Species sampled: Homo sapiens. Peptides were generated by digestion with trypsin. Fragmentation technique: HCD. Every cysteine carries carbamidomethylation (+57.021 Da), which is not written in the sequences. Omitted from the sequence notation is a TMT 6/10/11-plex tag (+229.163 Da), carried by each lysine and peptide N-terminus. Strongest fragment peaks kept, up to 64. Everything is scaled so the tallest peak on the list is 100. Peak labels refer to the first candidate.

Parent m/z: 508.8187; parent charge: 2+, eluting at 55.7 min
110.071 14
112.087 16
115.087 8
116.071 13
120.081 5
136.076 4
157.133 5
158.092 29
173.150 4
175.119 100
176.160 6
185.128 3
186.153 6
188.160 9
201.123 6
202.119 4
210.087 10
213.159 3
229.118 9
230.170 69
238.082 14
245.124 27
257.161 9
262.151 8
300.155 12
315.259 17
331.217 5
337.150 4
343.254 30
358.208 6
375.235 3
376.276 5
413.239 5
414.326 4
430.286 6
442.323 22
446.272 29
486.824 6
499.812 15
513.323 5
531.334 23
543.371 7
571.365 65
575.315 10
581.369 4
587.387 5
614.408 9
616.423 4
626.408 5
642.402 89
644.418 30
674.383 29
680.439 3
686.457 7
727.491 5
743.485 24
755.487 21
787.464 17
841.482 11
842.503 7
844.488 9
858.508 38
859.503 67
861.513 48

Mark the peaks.
Imm-R-NH3 = 112.087 | int(AI-CO) = 157.133 | y1-NH3 = 158.092 | y1 = 175.119 | int(AI) = 185.128 | int(IS) = 201.123 | int(VE) = 229.118 | whole tag = 230.170 | y2-NH3 = 245.124 | y2 = 262.151 | int(VEA) = 300.155 | a1 = 315.259 | b1 = 343.254 | y3-NH3 = 358.208 | y3 = 375.235 | int(VEAI) = 413.239 | a2 = 414.326 | b2 = 442.323 | y4 = 446.272 | prec-H2O 2+ = 499.812 | a3 = 543.371 | b3 = 571.365 | y5 = 575.315 | a4 = 614.408 | b4 = 642.402 | y6 = 674.383 | a5 = 727.491 | b5 = 755.487

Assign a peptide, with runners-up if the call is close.
1. LVEAISR (firm)

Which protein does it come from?
Cytoplasmic dynein 1 heavy chain 1 (DYNC1H1, Q14204), residues 380 to 386.

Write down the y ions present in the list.
y1, y2, y3, y4, y5 and y6.

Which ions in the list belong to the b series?
b1, b2, b3, b4 and b5.